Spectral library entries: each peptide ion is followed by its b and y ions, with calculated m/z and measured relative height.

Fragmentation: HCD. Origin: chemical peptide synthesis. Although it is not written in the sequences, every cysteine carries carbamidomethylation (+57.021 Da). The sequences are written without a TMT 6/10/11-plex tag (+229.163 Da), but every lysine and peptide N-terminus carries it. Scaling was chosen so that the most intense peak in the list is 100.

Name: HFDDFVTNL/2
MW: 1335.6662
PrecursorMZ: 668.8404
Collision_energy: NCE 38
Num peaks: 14
132.1019 3 y1
246.1448 10 y2
347.1925 4 y3
367.2291 27 b1
372.6794 87 b4^2
446.2136 21 b5^2
495.7478 2 b6^2
514.2975 8 b2
546.2716 2 b7^2
629.3245 17 b3
744.3514 100 b4
891.4199 50 b5
990.4882 9 b6
1091.5359 1 b7

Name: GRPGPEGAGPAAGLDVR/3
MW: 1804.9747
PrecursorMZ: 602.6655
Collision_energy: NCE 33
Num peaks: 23
175.1190 6 y1
274.1874 71 y2
399.7271 2 y8^2
412.2348 5 b6^2
440.7455 1 b7^2
443.2928 2 b2
476.2641 1 b8^2
504.7748 3 b9^2
553.3012 2 b10^2
559.3198 2 y5
588.8198 8 b11^2
624.3383 7 b12^2
630.3569 2 y6
652.8491 9 b13^2
701.3940 2 y7
709.3911 4 b14^2
766.9046 100 b15^2
798.4468 3 y8
816.4388 2 b16^2
823.4623 1 b6
855.4683 3 y9
983.5269 2 y11
1008.5424 1 b9

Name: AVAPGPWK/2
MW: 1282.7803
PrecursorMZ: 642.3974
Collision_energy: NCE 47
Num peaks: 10
301.2073 100 b1
376.2757 37 y1
400.2757 71 b2
471.3128 37 b3
562.3550 10 y2
625.3871 7 b5
659.4078 26 y3
716.4293 19 y4
813.4821 27 y5
884.5192 7 y6

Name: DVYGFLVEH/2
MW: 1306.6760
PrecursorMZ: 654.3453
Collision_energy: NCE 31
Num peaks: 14
156.0768 76 y1
285.1194 26 y2
345.1971 7 b1
384.1878 9 y3
444.2656 10 b2
497.2718 3 y4
607.3289 12 b3
644.3402 1 y5
664.3503 31 b4
811.4188 87 b5
924.5028 100 b6
963.4935 1 y8
1023.5712 52 b7
1152.6139 53 b8

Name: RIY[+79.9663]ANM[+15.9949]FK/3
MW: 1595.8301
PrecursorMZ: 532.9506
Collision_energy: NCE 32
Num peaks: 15
193.6393 13 b1^2
250.1813 6 b2^2
262.1757 5 y2^2
335.6934 10 y3^2
371.6962 28 b3^2
376.2757 100 y1
386.2713 5 b1
407.2147 14 b4^2
464.2362 97 b5^2
523.3442 97 y2
537.7539 46 b6^2
611.2881 9 b7^2
670.3796 9 y3
813.4222 12 b4
927.4651 21 b5

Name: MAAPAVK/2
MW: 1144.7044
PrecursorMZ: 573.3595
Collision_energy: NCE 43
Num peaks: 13
322.2206 2 y4^2
361.2107 78 b1
376.2757 70 y1
432.2478 100 b2
475.3441 25 y2
503.2849 68 b3
546.3813 10 y3
600.3377 4 b4
643.4340 68 y4
671.3748 16 b5
714.4711 15 y5
770.4432 7 b6
785.5082 12 y6

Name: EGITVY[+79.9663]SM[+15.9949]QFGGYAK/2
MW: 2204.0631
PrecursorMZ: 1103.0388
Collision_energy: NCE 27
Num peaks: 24
359.2128 55 b1
376.2757 100 y1
416.2343 15 b2
447.3128 72 y2
529.3184 93 b3
610.3762 17 y3
630.3660 40 b4
667.3976 26 y4
724.4191 52 y5
729.4344 63 b5
871.4875 37 y6
972.4641 36 b6
999.5461 22 y7
1146.5815 9 y8
1206.5315 7 b8
1233.6135 20 y9
1334.5901 12 b9
1476.6432 19 y10
1481.6584 16 b10
1575.7115 9 y11
1676.7593 39 y12
1758.7648 14 b13
1829.8019 15 b14
1846.8647 11 y14

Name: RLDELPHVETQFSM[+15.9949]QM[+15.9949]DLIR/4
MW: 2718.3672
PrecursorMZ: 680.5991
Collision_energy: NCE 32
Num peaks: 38
175.1190 30 y1
288.2030 18 y2
307.6948 25 b3^2
364.2117 39 b7^3
372.2161 7 b4^2
396.2076 5 y6^2
397.2345 13 b8^3
401.2871 20 y3
428.7581 16 b5^2
440.2487 73 b9^3
469.7253 12 y7^2
473.9313 38 b10^3
477.2845 23 b6^2
513.2413 13 y8^2
516.3140 28 y4
516.6175 77 b11^3
545.8140 100 b7^2
565.6403 27 b12^3
586.7756 9 y9^2
594.6510 12 b13^3
595.3481 43 b8^2
614.3823 7 b3
643.6628 5 b14^3
659.8694 48 b9^2
663.3494 30 y5
686.3489 5 b15^3
710.3933 28 b10^2
743.4249 4 b4
773.7031 4 b17^3
774.4226 58 b11^2
791.4080 30 y6
847.9568 18 b12^2
856.5090 10 b5
891.4728 7 b13^2
938.4434 10 y7
964.9905 5 b14^2
1025.4755 17 y8
1172.5438 11 y9